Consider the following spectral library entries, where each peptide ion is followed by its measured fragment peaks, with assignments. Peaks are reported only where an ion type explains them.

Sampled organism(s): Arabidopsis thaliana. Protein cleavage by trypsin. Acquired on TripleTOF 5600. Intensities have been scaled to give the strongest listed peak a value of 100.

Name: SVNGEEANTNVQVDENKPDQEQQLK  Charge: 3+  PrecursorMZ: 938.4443
159.115 : 4 a2, 187.109 : 2 b2, 301.113 : 4 NGE internal, 358.171 : 2 b4, 487.215 : 3 b5, 616.250 : 3 b6,
736.356 : 2 y12++, 773.423 : 5 y6, 785.899 : 2 y13++, 849.911 : 3 y14++, 932.776 : 6 precursor-NH3+++, 956.471 : 3 y16++,
985.495 : 14 y8, 1006.996 : 4 y17++, 1055.497 : 2 y18-NH3++, 1064.033 : 8 y18++, 1155.551 : 2 y20-NH3++, 1164.049 : 12 y20++,
1257.081 : 8 y22++, 1314.127 : 4 y23++, 1471.706 : 4 y12, 1553.760 : 2 y13-NH3, 2198.080 : 10 y19, 2627.229 : 10 y23,
2813.328 : 100 precursor
How sure: firm

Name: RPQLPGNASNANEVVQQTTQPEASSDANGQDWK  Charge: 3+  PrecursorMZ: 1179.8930
448.217 : 2 y3, 495.307 : 3 b4, 633.290 : 2 y5, 724.866 : 2 b14++, 747.353 : 1 y6, 774.393 : 2 b15++,
818.377 : 2 y7, 933.400 : 3 y8, 952.968 : 2 b18++, 994.497 : 2 b19-H2O++, 1020.446 : 4 y9, 1045.484 : 1 y19++,
1058.539 : 4 b20-H2O++, 1106.583 : 2 b11, 1107.477 : 4 y10, 1174.235 : 3 precursor-NH3+++, 1349.647 : 1 b13, 1387.590 : 2 y13-NH3,
1404.604 : 30 y13, 1448.719 : 4 b14, 1547.786 : 4 b15, 1633.707 : 2 y15, 1675.843 : 1 b16, 1734.764 : 2 y16,
1803.924 : 3 b17, 1862.819 : 2 y17, 2006.029 : 1 b19, 2134.073 : 15 b20, 2431.204 : 2 b23, 3537.662 : 100 precursor
How sure: firm